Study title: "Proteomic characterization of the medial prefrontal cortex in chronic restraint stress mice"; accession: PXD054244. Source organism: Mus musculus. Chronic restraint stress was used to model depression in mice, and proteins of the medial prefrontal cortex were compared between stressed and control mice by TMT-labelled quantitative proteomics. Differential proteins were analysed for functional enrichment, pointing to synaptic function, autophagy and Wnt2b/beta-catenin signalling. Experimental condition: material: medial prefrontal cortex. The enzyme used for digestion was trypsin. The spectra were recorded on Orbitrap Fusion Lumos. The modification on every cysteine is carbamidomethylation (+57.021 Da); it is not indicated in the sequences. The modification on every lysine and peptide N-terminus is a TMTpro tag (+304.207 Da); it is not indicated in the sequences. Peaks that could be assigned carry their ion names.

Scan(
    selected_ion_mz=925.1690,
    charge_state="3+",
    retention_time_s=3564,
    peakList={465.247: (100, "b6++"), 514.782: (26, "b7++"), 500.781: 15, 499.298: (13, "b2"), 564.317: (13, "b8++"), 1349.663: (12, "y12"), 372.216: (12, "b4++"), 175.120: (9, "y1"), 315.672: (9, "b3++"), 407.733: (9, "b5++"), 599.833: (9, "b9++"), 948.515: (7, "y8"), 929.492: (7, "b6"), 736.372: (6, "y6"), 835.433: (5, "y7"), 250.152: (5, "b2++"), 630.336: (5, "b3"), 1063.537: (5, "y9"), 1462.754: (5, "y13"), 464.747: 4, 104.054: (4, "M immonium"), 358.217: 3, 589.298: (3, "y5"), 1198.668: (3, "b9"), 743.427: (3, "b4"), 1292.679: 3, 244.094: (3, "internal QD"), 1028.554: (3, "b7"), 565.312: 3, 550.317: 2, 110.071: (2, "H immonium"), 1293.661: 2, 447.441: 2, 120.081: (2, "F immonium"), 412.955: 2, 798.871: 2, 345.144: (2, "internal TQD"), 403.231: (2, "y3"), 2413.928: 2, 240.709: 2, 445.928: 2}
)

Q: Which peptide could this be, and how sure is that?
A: GHMLADVVAIIGTQDIVFGEIDR
Estimated confidence: 99%

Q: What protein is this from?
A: NADH dehydrogenase [ubiquinone] iron-sulfur protein 2, mitochondrial (Ndufs2, Q91WD5), residues 441 to 463.